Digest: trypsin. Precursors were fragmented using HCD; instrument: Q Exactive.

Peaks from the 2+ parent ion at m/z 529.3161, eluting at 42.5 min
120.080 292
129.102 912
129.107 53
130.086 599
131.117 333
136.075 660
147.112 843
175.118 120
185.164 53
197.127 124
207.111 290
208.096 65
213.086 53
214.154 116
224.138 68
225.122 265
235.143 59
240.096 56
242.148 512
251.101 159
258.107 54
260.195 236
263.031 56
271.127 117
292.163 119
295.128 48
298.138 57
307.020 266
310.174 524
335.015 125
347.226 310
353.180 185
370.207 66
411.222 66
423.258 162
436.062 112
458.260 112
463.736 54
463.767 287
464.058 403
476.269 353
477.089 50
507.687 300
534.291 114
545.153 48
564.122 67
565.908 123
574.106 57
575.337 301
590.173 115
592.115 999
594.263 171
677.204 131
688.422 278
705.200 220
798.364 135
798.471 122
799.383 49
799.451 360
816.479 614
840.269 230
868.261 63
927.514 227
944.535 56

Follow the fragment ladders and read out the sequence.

For precursor m/z 529.3161 and charge 2+: neutral mass 1056.618 Da.

y series, C-terminal end first, starting from the mass of water plus a proton (19.018):
y1 147.112: +128.094 = K
y2 260.195: +113.083 = L/I
y3 347.226: +87.031 = S
y4 476.269: +129.043 = E
y5 575.337: +99.068 = V
y6 688.422: +113.085 = L/I
y7 816.479: +128.057 = Q
y8 944.535: +128.056 = Q
Going from the last y ion to the whole peptide (MH+): 113.09 = L/I

Here is the b series, read from the N-terminus and starting from a proton (1.007):
b2 242.148: +241.141 = a gap (could be L/I + Q, in either order)
b3 370.207: +128.059 = Q

Assigned peptide IQQLVESIK, theoretical mass 1056.618 Da. The ladders do not distinguish L from I.

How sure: 0.99
Fragment ions: y1-H2O (129.102); y1-NH3 (130.086); y1 (147.112); a2 (214.154); b2-H2O (224.138); b2-NH3 (225.122); b2 (242.148); y2 (260.195); y3 (347.226); b3-NH3 (353.180); b3 (370.207); y4-H2O (458.260); y8-H2O²⁺ (463.767); y4 (476.269); y5 (575.337); y6 (688.422); y7-H2O (798.471); y7-NH3 (799.451); y7 (816.479); y8-NH3 (927.514); y8 (944.535)